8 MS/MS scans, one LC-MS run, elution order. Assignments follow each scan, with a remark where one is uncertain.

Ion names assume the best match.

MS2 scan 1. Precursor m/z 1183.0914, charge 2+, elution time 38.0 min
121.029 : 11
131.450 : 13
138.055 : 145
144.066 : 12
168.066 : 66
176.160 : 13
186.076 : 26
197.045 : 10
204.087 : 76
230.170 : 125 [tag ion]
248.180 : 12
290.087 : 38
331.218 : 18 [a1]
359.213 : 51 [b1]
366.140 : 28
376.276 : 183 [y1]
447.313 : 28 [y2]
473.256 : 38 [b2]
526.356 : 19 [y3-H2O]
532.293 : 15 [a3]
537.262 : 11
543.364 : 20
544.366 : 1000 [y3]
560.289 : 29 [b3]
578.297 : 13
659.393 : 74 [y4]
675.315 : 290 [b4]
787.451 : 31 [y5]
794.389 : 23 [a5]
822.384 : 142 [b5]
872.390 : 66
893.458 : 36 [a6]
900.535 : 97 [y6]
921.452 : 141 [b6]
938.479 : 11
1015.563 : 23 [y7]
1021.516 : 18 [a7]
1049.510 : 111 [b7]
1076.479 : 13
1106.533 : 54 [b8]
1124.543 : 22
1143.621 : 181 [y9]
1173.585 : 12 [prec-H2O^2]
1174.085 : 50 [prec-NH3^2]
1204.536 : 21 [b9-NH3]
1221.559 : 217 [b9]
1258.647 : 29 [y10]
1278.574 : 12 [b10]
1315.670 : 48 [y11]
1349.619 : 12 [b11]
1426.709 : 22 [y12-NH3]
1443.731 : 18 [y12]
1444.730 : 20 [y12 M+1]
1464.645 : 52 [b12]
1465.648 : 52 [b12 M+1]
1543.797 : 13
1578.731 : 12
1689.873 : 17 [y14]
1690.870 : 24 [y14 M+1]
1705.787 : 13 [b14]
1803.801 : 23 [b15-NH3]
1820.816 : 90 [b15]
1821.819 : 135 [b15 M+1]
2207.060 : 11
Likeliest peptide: (+229.16)-ENSDFVQGN(+0.98)GADLQDPAK(+229.16) selected as M+1, 90%
Modifications: a TMT 6/10/11-plex tag on the N-terminus, deamidation on N9 and a TMT 6/10/11-plex tag on K18
Backbone bonds with an ion: 17 of 17
Organism: Mus musculus
Stretches of unproven order: none

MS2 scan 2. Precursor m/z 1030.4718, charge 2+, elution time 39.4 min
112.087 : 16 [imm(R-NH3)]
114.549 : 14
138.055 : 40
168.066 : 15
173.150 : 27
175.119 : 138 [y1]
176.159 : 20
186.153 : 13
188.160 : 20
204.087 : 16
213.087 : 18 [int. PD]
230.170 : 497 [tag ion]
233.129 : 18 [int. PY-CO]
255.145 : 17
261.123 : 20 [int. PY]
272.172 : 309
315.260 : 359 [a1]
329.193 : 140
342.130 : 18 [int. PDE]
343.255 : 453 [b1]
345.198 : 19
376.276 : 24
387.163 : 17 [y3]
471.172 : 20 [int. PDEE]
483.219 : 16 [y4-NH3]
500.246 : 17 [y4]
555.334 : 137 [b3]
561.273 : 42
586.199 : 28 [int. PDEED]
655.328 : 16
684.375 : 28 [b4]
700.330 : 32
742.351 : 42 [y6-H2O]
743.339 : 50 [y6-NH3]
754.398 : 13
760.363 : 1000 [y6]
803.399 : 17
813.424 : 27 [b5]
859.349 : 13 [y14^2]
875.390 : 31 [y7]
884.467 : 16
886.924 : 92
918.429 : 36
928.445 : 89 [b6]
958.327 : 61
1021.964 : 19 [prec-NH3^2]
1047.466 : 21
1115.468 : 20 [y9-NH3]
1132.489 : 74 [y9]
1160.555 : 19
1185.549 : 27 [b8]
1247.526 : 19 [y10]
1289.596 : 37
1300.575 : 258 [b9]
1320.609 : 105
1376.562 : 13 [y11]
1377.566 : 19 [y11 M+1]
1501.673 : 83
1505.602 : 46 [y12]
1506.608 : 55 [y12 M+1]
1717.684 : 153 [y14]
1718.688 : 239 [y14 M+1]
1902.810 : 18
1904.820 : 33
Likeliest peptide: (+229.16)-IPDEEDQEDPYLN(-17.03)DR, 70%

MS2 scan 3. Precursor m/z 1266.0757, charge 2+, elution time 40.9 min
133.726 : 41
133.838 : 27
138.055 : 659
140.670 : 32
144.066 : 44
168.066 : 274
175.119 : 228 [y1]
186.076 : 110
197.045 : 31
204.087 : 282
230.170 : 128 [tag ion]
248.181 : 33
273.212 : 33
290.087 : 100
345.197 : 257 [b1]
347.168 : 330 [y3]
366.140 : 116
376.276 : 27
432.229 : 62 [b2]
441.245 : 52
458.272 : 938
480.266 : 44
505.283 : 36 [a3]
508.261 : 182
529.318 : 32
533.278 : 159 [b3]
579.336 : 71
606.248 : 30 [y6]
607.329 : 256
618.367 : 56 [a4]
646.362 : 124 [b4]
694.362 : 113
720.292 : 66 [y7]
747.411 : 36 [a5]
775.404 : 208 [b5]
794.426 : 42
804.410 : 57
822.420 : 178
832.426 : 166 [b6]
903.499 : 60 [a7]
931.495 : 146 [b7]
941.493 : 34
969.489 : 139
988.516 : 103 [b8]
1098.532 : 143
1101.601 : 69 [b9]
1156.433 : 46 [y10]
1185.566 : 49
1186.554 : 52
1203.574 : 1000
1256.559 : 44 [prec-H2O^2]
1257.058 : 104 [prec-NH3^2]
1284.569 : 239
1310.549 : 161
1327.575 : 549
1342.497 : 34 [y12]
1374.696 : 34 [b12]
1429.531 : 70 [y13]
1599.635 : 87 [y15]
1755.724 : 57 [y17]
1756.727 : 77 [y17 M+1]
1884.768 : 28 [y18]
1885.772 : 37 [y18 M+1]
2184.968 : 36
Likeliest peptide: (+229.16)-DSTIEGVGISGEFC(+57.02)ENSGDGDR selected as M+1, 90%
Modifications: a TMT 6/10/11-plex tag on the N-terminus and carbamidomethylation on C14
Backbone bonds with an ion: 15 of 21
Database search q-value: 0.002
Organism: Mus musculus
Stretches of unproven order: G11-E12, F13-E15, S17-D19, G20-D21

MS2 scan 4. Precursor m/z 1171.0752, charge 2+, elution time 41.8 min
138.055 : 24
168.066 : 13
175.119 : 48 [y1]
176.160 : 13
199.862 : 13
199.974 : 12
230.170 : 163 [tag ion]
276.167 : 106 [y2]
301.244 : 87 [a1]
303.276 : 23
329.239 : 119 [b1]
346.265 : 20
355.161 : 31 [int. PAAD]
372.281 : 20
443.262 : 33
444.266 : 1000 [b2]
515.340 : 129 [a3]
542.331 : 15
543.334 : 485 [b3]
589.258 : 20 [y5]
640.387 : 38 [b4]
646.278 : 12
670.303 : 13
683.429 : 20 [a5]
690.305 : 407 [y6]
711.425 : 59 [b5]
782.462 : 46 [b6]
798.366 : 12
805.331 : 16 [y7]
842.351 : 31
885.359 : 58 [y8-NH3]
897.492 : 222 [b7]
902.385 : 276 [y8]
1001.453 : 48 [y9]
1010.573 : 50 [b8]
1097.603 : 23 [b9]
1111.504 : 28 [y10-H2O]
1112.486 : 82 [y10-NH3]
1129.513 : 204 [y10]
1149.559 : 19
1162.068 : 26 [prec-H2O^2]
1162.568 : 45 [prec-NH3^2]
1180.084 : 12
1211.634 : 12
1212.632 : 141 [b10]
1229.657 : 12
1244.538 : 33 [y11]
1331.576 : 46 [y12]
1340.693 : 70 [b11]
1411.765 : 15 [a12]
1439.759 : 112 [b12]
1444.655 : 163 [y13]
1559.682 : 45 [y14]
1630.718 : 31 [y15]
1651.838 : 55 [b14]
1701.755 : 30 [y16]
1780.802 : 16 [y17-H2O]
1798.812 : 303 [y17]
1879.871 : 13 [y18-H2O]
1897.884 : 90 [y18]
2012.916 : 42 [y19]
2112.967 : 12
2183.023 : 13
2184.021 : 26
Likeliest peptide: (+229.16)-VDVPAADLSDQVPDTD(-18.01)SETR, 60%; else (+229.16)-VDVPAADLSDQVPDTDSE(-18.01)TR, 20%; else (+229.16)-VDVPAADLSDQVPDTDS(-18.01)ETR, 5%
Organism: Mus musculus

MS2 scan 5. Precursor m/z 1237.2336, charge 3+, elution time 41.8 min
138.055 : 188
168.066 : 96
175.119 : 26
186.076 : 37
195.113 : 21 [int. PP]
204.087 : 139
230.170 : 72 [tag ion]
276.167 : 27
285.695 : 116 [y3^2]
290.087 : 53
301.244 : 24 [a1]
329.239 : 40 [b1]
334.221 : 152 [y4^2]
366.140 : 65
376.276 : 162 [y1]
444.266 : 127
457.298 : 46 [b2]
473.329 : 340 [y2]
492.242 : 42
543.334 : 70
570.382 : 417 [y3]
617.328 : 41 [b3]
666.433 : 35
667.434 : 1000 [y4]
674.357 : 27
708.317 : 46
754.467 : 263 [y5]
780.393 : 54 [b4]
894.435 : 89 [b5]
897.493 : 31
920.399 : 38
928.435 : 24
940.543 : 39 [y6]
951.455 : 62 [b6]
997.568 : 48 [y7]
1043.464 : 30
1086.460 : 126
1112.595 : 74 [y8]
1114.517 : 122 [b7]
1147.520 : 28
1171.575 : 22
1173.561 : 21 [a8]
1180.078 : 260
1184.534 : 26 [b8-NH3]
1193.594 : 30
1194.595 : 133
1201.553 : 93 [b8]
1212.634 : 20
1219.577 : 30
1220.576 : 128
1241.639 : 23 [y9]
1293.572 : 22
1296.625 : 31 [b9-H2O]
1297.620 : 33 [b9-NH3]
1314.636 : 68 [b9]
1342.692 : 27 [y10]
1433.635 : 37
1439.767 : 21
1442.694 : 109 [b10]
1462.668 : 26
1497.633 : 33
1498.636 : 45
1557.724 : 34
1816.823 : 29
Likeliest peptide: (+229.16)-VQC(+57.02)YNGYSLQNGQDTM(+15.99)TC(+57.02)TEN(+0.98)GWSPPPK(+229.16) selected as M+2, 90%
Modifications: a TMT 6/10/11-plex tag on the N-terminus, carbamidomethylation on C3, oxidation on M16, carbamidomethylation on C18, deamidation on N21 and a TMT 6/10/11-plex tag on K28
Backbone bonds with an ion: 20 of 27
Stretches of unproven order: N11-C18

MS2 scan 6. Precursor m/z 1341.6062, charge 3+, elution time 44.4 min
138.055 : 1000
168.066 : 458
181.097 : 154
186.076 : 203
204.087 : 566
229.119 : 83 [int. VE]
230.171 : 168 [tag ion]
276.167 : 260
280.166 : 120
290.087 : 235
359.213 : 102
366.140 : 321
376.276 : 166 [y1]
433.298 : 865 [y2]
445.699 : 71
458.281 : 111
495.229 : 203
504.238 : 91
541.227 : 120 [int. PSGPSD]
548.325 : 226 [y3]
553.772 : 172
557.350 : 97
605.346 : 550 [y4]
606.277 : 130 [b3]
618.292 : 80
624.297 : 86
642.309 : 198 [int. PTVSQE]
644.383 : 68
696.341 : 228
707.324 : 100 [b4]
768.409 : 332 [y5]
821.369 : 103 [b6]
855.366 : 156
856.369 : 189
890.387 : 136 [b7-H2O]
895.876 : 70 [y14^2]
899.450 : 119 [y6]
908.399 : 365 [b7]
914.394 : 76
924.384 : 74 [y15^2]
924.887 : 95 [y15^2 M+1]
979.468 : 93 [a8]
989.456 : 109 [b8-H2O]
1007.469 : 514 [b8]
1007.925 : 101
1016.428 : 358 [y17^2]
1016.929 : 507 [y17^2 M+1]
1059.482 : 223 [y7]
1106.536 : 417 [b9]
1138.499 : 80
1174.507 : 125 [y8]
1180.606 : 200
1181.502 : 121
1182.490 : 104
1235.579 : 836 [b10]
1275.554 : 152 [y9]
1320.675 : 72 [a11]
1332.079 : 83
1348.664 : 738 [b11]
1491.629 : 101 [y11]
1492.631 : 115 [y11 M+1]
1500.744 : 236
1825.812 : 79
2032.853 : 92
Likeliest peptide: (+229.16)-C(+57.02)SETGGSVVELPTVSQEPSGPSDSETDC(+57.02)MYGN(+0.98)GK(+229.16) selected as M+2, 90%
Modifications: a TMT 6/10/11-plex tag on the N-terminus, carbamidomethylation on C1, carbamidomethylation on C28, deamidation on N32 and a TMT 6/10/11-plex tag on K34
Backbone bonds with an ion: 21 of 33
Organism: Mus musculus
Stretches of unproven order: C1-E3, P12-E17, P18-S19, P21-D23, S24-E25

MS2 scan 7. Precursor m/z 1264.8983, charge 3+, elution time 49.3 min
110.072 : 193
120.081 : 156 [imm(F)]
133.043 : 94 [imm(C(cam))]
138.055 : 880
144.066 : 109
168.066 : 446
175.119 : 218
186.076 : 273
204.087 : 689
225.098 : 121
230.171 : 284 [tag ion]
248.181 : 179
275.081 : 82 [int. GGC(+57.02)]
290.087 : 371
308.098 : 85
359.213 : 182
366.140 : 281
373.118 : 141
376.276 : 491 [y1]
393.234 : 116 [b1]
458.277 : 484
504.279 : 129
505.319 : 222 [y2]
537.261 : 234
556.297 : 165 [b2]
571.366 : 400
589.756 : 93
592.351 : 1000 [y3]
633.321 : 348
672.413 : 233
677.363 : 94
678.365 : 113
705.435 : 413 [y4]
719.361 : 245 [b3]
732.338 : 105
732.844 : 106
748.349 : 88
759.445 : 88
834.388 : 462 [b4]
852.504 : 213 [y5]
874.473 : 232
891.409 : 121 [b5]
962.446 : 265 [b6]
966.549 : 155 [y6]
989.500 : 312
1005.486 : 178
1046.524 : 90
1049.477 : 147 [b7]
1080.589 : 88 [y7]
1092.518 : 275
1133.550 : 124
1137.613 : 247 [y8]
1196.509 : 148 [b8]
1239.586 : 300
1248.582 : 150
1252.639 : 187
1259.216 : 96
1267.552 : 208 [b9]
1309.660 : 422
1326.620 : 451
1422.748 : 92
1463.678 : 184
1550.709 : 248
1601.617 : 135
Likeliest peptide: (+229.16)-YYYN(+0.98)GASM(+15.99)AC(+57.02)ETFQYGGC(+57.02)LGNGNNFISEK(+229.16) selected as M+2, 90%
Modifications: a TMT 6/10/11-plex tag on the N-terminus, deamidation on N4, oxidation on M8, carbamidomethylation on C10, carbamidomethylation on C18 and a TMT 6/10/11-plex tag on K29
Backbone bonds with an ion: 17 of 28
Organism: Mus musculus
Stretches of unproven order: C10-N21

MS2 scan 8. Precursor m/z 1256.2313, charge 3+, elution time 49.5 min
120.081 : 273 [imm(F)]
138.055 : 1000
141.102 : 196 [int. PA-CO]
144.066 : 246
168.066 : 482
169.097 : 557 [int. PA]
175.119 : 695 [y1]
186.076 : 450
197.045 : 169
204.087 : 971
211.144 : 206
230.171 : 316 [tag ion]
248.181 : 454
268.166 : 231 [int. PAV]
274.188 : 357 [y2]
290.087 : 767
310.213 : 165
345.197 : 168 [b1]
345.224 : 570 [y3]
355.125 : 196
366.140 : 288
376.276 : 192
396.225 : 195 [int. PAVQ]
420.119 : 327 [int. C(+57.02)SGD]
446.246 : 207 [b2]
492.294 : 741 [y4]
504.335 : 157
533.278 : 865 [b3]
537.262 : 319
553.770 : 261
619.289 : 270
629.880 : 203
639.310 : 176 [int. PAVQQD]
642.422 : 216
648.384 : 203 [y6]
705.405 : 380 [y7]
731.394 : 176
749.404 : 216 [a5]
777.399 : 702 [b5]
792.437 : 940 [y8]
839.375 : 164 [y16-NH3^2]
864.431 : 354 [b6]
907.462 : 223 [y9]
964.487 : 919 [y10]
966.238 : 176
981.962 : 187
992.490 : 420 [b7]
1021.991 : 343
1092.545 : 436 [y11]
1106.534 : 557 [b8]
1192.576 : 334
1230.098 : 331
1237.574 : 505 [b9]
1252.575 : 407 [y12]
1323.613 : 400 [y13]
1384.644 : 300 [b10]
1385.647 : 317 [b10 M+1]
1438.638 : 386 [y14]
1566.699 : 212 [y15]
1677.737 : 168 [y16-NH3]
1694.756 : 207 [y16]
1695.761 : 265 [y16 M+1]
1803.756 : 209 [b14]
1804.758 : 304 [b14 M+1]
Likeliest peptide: (+229.16)-DTSPFSQNMFC(+57.02)SGDPAVQQDAC(+57.02)QGDSGGVFAVR selected as M+2, 99%
Modifications: a TMT 6/10/11-plex tag on the N-terminus, carbamidomethylation on C11 and carbamidomethylation on C22
Backbone bonds with an ion: 25 of 32
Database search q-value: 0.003
Stretches of unproven order: P4-F5, C11-D14, P15-V17, G28-V29

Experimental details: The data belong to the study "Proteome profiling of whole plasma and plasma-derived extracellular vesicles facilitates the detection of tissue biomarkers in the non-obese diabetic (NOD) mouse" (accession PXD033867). Species of origin: Mus musculus. Plasma from pre-diabetic NOD mice (a type 1 diabetes model) was profiled as whole depleted plasma and as plasma-derived extracellular vesicle fractions. The aim was to test whether parallel analysis increases proteome depth and helps find tissue-enriched proteins. Sample details: strain: NOD; fraction: HiRIEF fraction 01. The digest was prepared with trypsin. The instrument was Q Exactive HF, and the fragmentation method was HCD.